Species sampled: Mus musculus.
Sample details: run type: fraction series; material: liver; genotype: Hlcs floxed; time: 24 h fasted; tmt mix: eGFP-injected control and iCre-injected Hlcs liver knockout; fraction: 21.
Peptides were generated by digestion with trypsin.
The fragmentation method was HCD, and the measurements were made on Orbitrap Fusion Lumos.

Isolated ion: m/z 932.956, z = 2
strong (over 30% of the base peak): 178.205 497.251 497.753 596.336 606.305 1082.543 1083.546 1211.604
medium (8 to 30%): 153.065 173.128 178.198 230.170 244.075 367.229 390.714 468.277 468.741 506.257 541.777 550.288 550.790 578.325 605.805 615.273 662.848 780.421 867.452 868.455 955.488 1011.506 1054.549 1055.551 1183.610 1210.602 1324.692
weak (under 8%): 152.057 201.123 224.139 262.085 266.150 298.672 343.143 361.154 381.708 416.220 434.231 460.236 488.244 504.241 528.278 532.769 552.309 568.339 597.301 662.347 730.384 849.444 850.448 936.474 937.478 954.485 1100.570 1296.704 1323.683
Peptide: [TMT6plex]-HTQPSSSGAQLC[Carbamidomethyl]TVY
Certainty: almost certain, 99%
Lower-ranked matches: none
Modified residues: a TMT 6/10/11-plex tag on the N-terminus and carbamidomethylation on C12
Formula: C76[13C]4H126N21[15N]O27S
Monoisotopic mass: 1863.8988 Da
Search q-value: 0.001
Species: Mus musculus
Precursor neutral mass: 1863.897 Da
Peak labels:
| m/z | ion |
|---|---|
| 173.128 | int TV-CO |
| 201.123 | int TV |
| 230.170 | tag ion |
| 244.075 | int C[Carbamidomethyl]T-H2O |
| 262.085 | int C[Carbamidomethyl]T |
| 343.143 | int C[Carbamidomethyl]TV-H2O |
| 361.154 | int C[Carbamidomethyl]TV |
| 367.229 | b1 |
| 468.277 | b2 |
| 468.741 | b7-H2O++ |
| 497.251 | b8-H2O++ |
| 497.753 | b8-H2O++ isotope |
| 506.257 | b8++ |
| 532.769 | b9-H2O++ |
| 541.777 | b9++ |
| 568.339 | a3 |
| 578.325 | b3-H2O |
| 596.336 | b3 |
| 605.805 | b10++ |
| 662.347 | b11++ |
| 780.421 | b5 |
| 849.444 | b6-H2O |
| 850.448 | b6-H2O isotope |
| 867.452 | b6 |
| 936.474 | b7-H2O |
| 937.478 | b7-H2O isotope |
| 954.485 | b7 |
| 1011.506 | b8 |
| 1054.549 | a9 |
| 1082.543 | b9 |
| 1083.546 | b9 isotope |
| 1210.602 | b10 |
| 1211.604 | b10 isotope |
| 1323.683 | b11 |
| 1324.692 | b11 isotope |